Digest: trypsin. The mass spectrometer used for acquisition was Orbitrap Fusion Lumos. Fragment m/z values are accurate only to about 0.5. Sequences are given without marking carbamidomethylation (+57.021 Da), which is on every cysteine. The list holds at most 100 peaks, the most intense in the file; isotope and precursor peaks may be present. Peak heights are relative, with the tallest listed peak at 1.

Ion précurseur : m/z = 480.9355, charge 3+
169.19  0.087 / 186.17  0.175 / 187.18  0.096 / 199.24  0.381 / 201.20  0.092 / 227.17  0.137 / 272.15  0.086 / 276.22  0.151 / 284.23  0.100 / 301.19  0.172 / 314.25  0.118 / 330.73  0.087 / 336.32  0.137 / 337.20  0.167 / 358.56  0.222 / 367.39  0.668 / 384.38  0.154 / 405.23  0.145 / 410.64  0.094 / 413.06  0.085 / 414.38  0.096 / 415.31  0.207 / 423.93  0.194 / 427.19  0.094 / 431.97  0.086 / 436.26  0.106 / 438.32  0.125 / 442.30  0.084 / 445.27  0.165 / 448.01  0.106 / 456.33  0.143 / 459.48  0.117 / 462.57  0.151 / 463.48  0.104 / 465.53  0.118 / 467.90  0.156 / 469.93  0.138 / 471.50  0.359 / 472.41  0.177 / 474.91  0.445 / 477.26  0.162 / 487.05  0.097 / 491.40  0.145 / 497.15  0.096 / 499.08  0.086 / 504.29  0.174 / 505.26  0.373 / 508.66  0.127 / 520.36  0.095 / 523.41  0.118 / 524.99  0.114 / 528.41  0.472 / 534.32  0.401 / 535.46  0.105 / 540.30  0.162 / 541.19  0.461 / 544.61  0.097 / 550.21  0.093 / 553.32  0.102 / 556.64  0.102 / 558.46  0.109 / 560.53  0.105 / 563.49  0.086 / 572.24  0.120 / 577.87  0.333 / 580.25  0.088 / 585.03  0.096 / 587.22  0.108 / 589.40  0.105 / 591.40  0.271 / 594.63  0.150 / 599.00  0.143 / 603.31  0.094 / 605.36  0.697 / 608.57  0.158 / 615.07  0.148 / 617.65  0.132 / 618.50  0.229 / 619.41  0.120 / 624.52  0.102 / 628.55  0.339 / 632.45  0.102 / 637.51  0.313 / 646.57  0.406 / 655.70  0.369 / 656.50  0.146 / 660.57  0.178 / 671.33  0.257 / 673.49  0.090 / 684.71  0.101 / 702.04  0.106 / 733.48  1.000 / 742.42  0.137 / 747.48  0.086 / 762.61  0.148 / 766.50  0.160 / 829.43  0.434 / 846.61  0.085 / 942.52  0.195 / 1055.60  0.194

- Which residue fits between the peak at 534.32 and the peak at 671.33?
  The separation is 137.01, consistent with histidine (H) at residue mass 137.06.

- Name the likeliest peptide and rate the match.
  #1 GKTVLISAHGNSTR (0.99)

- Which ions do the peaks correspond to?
  b2 186.17, y2 276.22, y8^2+ 415.31, parent-H2O^3+ 474.91, y4 477.26, y10^2+ 528.41, y5 534.32, y5 iso1 535.46, y11^2+ 577.87, y12^2+ 628.55, y6 671.33, y7 742.42, y8 829.43, y9 942.52, y10 1055.60

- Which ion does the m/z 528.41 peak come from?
  You are looking at y10^2+ at m/z 528.41, which corresponds to the last 10 residues (LISAHGNSTR), charge 2+.

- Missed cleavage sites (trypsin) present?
  Missed after K2; count 1.